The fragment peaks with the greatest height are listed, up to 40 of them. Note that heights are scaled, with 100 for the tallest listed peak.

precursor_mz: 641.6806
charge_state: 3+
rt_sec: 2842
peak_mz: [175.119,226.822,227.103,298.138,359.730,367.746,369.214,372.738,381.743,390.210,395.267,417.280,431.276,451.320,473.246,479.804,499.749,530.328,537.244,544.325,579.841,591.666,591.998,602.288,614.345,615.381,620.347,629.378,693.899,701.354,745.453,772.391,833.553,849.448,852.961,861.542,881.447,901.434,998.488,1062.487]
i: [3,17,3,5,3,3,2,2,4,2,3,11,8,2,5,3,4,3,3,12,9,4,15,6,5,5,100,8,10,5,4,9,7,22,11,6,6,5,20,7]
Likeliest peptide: [TMTpro]-RISTVPEAVEM[Oxidation]QSR (prob. 99%)
Modified residues: a TMTpro tag on the N-terminus and oxidation on M11
Theoretical neutral mass: 1922.0216 Da
Error: -0.8 ppm
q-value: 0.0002
Observed mass: 1922.020 Da
Residues the ladder does not order: R1-T4, Q12-S13
Matched peaks: precursor-CH4SO+++ = 620.35 | y9-CH4SO = 998.49 | b7++ = 544.33 | b10++ = 693.90 | b8++ = 579.84 | y7-CH4SO = 772.39 | b9++ = 629.38 | b5++ = 431.28 | a5 = 833.55 | y9 = 1062.49 | y5-CH4SO = 602.29 | b5 = 861.54 | y4-CH4SO = 473.25 | int. PEA = 298.14 | y6-CH4SO = 701.35 | y8-CH4SO = 901.43 | b4++ = 381.74 | b4-NH3 = 745.45 | y1 = 175.12 | y4 = 537.24 | b6++ = 479.80 | y3 = 390.21 | b4-H2O++ = 372.74

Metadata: Proteins were subjected to digestion with trypsin. Instrument | Orbitrap Fusion Lumos.